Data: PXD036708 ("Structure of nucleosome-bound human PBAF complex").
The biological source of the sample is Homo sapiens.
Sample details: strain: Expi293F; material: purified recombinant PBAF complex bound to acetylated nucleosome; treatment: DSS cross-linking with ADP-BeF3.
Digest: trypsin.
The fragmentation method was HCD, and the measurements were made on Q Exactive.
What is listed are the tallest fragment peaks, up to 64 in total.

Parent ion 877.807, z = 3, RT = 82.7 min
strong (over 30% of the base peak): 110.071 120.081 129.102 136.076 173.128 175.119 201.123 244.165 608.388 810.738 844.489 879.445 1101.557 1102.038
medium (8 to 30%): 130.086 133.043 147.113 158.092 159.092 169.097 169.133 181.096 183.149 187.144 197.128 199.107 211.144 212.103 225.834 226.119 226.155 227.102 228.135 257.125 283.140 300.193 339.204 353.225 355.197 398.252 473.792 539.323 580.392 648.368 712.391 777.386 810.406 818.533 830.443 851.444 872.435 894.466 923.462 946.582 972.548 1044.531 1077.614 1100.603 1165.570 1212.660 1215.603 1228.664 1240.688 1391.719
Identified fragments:
| m/z | ion |
|---|---|
| 844.49 | y8 |
| 136.08 | imm(Y) |
| 608.39 | b5 |
| 175.12 | y1 |
| 972.55 | y9 |
| 648.37 | y6 |
| 894.47 | b14++ |
| 1100.60 | y10 |
| 339.20 | int(PIQ) |
| 398.25 | b3 |
| 1077.61 | b9 |
| 946.58 | b8 |
| 818.53 | b7 |
| 580.39 | a5 |
| 1391.72 | y12 |
| 1240.69 | b10 |
| 1228.66 | y11 |
| 353.23 | b6++ |
| 158.09 | y1-NH3 |
| 830.44 | b13++ |
| 473.79 | b8++ |
Sequence: [Carbamidomethyl]-RAIPLPIQMYYQQQPVSTSVVR
ID confidence: more likely than not
Measured neutral mass: 2630.399 Da